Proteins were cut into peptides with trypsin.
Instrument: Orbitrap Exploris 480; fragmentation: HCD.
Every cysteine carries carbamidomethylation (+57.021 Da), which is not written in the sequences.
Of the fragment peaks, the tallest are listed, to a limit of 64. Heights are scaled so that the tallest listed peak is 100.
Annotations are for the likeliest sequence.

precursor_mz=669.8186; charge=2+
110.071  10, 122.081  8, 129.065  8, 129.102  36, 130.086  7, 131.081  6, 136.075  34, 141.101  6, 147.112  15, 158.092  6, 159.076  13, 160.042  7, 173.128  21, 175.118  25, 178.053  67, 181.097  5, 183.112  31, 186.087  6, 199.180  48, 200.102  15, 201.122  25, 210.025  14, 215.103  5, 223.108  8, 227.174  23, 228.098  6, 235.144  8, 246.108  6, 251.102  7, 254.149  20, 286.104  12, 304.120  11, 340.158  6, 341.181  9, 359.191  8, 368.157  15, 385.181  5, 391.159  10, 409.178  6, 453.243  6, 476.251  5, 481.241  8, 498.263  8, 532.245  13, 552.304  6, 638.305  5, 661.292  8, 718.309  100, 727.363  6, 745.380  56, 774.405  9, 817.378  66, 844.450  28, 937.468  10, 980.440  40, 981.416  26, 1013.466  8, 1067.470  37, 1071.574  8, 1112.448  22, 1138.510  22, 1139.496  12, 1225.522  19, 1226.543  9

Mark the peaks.
718.309 is y6, 817.378 is y7, 980.440 is y8, 1067.470 is y9, 136.075 is immonium Y, 183.112 is b2-H2O, 175.118 is y1, 201.122 is b2, 1138.510 is y10, 173.128 is a2, 254.149 is b3-H2O, 532.245 is y4, 159.076 is internal SA, 341.181 is b4-H2O, 661.292 is y5, 359.191 is b4, 223.108 is internal SY-CO, 251.102 is internal SY, 158.092 is y1-NH3, 131.081 is internal SA-CO, 246.108 is internal SAS, 228.098 is internal SAS-H2O

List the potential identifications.
1) LSASYVGENNER (prob. 99%)

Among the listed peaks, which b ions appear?
b2 and b4.

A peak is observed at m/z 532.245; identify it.
The peak at m/z 532.245 belongs to y4, i.e. the last 4 residues (NNER), charge 1+.